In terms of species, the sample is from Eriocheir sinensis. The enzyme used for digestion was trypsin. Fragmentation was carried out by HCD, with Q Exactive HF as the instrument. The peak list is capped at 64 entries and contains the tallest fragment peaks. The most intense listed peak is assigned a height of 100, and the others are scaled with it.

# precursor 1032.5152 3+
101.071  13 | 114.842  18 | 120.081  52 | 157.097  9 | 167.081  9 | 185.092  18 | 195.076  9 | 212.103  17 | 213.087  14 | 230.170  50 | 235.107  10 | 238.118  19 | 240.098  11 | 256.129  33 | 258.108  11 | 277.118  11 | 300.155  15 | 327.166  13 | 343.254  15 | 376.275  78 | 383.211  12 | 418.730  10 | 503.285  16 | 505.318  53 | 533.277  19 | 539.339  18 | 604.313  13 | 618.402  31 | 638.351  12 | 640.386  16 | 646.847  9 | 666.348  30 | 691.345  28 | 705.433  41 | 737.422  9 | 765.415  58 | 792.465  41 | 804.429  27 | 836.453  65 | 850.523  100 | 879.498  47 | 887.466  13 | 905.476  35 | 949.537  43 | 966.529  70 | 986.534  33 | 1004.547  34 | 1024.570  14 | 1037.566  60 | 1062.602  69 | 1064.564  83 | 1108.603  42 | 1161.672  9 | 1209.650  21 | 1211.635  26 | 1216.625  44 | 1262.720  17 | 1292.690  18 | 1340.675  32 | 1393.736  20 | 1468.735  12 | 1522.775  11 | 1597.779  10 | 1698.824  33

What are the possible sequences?
* (tmt)-LC(cam)YVALDFESEM(ox)NVAAASSSLEK(tmt)S - 0.99

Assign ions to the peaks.
120.081 -> imm F, 230.170 -> whole tag, 277.118 -> int FE, 300.155 -> int ALD, 343.254 -> b1, 503.285 -> b2, 638.351 -> a3, 666.348 -> b3, 705.433 -> y4, 737.422 -> a4, 765.415 -> b4, 792.465 -> y5, 836.453 -> b5, 879.498 -> y6, 949.537 -> b6, 966.529 -> y7, 1037.566 -> y8, 1064.564 -> b7, 1108.603 -> y9, 1211.635 -> b8, 1340.675 -> b9

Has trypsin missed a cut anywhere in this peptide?
Yes, 1; the enzyme did not cut after K23.

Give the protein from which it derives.
Skeletal muscle actin 1 (ActSK1, A0A0B5J9E4), residues 217 to 240.

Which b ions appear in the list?
b1, b2, b3, b4, b5, b6, b7, b8 and b9.